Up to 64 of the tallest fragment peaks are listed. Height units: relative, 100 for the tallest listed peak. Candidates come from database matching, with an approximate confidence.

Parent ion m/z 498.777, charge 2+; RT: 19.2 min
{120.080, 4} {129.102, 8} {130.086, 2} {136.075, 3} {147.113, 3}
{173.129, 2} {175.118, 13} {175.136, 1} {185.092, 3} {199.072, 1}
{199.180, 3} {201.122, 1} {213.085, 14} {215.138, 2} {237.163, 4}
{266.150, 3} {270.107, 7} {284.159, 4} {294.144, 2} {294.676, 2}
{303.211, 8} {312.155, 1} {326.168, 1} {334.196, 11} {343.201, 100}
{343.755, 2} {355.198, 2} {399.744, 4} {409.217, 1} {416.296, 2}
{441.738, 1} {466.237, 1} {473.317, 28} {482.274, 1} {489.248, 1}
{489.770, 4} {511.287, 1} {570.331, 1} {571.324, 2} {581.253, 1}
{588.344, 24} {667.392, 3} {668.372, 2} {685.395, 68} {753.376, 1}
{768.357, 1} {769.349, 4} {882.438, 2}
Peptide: [-18.0106]-ESLPDGIKR
Certainty: 70%
Also possible: something else, 30%
Observed mass: 995.539 Da
Marked peaks: internal SL-CO = 173.129 | y1 = 175.118 | internal PD-CO = 185.092 | b2 = 199.072 | internal SL = 201.122 | internal PD = 213.085 | y4 2+ = 237.163 | internal PDG = 270.107 | a3 = 284.159 | b3-H2O = 294.144 | y5 2+ = 294.676 | y2 = 303.211 | b3 = 312.155 | internal LPD = 326.168 | y6-H2O 2+ = 334.196 | y6 2+ = 343.201 | y7 2+ = 399.744 | y3 = 416.296 | y4 = 473.317 | precursor-H2O 2+ = 489.770 | internal PDGIK = 511.287 | y5-H2O = 570.331 | b6 = 581.253 | y5 = 588.344 | y6-H2O = 667.392 | y6-NH3 = 668.372 | y6 = 685.395

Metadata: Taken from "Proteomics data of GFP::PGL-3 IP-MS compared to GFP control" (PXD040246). Biological source: Caenorhabditis elegans. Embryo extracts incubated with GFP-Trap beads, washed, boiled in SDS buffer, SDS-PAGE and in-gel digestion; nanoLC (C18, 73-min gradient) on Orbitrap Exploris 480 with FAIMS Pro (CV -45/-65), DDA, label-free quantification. Sample conditions: material: embryos; treatment: heat stress (26 °C); extract: GFP-Trap immunoprecipitation. Proteins were proteolysed with trypsin. Spectra were recorded on Orbitrap Exploris 480 using HCD fragmentation.